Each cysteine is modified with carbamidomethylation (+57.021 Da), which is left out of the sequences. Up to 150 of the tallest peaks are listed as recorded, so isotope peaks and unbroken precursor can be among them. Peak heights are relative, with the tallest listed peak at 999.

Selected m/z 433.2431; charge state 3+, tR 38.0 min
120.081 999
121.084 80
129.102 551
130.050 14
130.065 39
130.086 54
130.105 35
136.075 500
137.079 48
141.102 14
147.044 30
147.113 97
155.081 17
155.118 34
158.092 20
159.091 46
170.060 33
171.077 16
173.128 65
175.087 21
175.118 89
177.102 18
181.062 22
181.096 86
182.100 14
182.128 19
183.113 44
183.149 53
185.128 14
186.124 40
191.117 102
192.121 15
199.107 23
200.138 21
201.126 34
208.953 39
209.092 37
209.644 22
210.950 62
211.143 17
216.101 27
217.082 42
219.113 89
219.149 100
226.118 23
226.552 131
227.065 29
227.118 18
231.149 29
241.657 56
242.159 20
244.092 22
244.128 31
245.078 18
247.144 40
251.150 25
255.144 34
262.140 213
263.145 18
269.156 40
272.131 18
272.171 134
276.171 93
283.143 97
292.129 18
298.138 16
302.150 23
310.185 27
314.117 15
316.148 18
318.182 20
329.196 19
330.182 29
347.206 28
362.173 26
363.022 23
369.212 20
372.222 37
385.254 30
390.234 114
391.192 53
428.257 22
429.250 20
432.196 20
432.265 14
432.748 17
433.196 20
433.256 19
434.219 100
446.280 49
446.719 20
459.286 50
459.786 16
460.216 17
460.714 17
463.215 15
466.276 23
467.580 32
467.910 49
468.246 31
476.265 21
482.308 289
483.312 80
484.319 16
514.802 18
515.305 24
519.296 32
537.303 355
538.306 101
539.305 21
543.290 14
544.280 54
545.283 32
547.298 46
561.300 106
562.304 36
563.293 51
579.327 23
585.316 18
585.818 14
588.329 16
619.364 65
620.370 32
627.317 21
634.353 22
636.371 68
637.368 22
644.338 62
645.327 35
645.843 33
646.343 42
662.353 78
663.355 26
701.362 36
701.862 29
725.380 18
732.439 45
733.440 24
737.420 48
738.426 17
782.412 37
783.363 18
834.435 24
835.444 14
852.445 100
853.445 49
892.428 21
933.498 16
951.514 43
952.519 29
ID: KAFVDTVFKDK - near certain
Modifications: none; Chemical formula: C61H96N14O17; Theoretical neutral mass: 1296.7078 Da; Backbone bonds with an ion: 10 of 10; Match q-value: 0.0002; Protein match: Uncharacterized protein (CBS1_04960, A0ABX5QRW9); Residues: 412-422; Taxon: Fervidobacterium changbaicum; Measured neutral mass: 1296.707 Da
Assignments: 120.081 [imm. F], 121.084 [imm. F iso1], 129.102 [y1-H2O], 130.086 [y1-NH3], 147.113 [y1], 182.128 [b2-H2O], 183.113 [b2-NH3], 191.117 [int(AF-CO)], 192.121 [int(AF-CO) iso1], 200.138 [b2], 217.082 [int(DT)], 219.113 [int(AF)], 219.149 [int(FV-CO)], 244.128 [y2-H2O], 247.144 [int(FV)], 262.140 [y2], 263.145 [y2 iso1], 269.156 [y4 2+], 276.171 [int(FK)], 298.138 [int(VDT-H2O)], 316.148 [int(VDT)], 318.182 [int(AFV)], 329.196 [b3-H2O], 330.182 [b3-NH3], 347.206 [b3], 362.173 [int(FVD)], 369.212 [y6 2+], 372.222 [y3-H2O], 390.234 [y3], 428.257 [b4-H2O], 429.250 [b4-NH3], 446.280 [b4], 463.215 [int(FVDT)], 476.265 [y8 2+], 519.296 [y4-H2O], 537.303 [y4], 538.306 [y4 iso1], 539.305 [y4 iso2], 543.290 [b5-H2O], 544.280 [b5-NH3], 545.283 [b5-NH3 iso1], 561.300 [b5], 562.304 [b5 iso1], 585.316 [y10 2+], 585.818 [y10 2+ iso1], 634.353 [a6], 636.371 [y5], 637.368 [y5 iso1], 644.338 [b6-H2O], 645.327 [b6-NH3], 662.353 [b6], 663.355 [b6 iso1], 737.420 [y6], 738.426 [y6 iso1], 834.435 [y7-H2O], 835.444 [y7-H2O iso1], 852.445 [y7], 853.445 [y7 iso1], 933.498 [y8-H2O], 951.514 [y8], 952.519 [y8 iso1]

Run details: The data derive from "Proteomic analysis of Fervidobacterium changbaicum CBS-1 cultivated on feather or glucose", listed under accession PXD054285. The analysed material came from Fervidobacterium changbaicum. The sample: strain: CBS-1; genome: CP026721. The proteins had been digested by trypsin. What were the spectra measured on? Orbitrap Exploris 480.